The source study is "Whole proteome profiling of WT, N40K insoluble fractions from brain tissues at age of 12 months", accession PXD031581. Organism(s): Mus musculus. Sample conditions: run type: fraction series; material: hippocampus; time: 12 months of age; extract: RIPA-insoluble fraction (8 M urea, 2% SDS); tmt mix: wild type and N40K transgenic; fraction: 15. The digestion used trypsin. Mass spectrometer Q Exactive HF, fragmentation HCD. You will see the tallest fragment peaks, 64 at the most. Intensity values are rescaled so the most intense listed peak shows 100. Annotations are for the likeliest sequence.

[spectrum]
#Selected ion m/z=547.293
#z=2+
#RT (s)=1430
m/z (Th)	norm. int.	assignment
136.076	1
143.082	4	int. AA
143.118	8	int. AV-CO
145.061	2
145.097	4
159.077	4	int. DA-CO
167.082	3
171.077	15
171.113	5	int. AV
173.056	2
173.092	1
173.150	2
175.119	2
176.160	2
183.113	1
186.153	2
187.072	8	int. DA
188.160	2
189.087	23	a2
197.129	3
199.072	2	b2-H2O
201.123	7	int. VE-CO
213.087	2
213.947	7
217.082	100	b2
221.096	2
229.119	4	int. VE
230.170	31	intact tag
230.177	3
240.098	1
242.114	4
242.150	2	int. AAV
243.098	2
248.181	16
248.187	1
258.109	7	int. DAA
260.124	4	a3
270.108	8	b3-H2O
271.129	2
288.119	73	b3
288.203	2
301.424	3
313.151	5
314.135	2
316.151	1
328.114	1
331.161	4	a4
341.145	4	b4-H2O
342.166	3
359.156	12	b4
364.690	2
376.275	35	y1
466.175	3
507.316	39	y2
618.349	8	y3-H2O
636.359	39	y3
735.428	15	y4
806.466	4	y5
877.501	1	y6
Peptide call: TDAAVEMK[+229.1629] [firm]
Modifications: a TMT 6/10/11-plex tag on K8; Molecular formula: C43[13C]4H81N10[15N]O16S; Intensity explained: 81%; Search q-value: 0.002; Neutral mass: 1092.571 Da; Order not shown by the fragments: T1-D2